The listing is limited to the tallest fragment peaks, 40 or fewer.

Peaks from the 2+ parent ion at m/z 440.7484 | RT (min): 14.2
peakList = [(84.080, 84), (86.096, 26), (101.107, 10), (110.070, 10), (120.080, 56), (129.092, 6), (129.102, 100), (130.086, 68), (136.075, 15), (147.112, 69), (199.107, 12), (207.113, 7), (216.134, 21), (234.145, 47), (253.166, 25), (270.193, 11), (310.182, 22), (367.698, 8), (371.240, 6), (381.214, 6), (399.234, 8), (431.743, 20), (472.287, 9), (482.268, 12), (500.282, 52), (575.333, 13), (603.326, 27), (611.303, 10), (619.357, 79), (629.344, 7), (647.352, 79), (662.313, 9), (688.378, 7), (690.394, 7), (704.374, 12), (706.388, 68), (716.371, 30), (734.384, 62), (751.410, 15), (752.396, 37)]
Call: LRETFSK
How sure: 0.99
Mods: none
Formula: C39H65N11O12
Precursor mass error: +0.9 ppm
Explained intensity: 83%
Bonds covered: 5 of 6
Measured neutral mass: 879.482 Da
Order not fixed by the main ion series: L1-R2
Fragment matches:
84.080: Imm-K-NH3
86.096: Imm-L/I
101.107: Imm-K
120.080: Imm-F
129.102: y_1-H2O
130.086: y_1-NH3
147.112: y_1
216.134: y_2-H2O
234.145: y_2
253.166: b_2-NH3
270.193: b_2
367.698: b_6++
371.240: a_3
381.214: y_3
399.234: b_3
431.743: p-H2O++
472.287: a_4
482.268: y_4
500.282: b_4
611.303: y_5
619.357: a_5
629.344: b_5-H2O
647.352: b_5
706.388: a_6
716.371: b_6-H2O
734.384: b_6

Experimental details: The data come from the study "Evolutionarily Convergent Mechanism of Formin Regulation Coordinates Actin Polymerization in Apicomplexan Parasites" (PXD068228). The sample was prepared from Toxoplasma gondii ME49. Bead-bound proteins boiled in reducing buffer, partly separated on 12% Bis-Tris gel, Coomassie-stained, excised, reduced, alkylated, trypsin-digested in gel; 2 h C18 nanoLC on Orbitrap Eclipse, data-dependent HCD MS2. Conditions of this sample: strain: ME49; extract: in-gel tryptic digest. Enzymatic digestion was performed using trypsin. Acquisition instrument: Orbitrap Eclipse.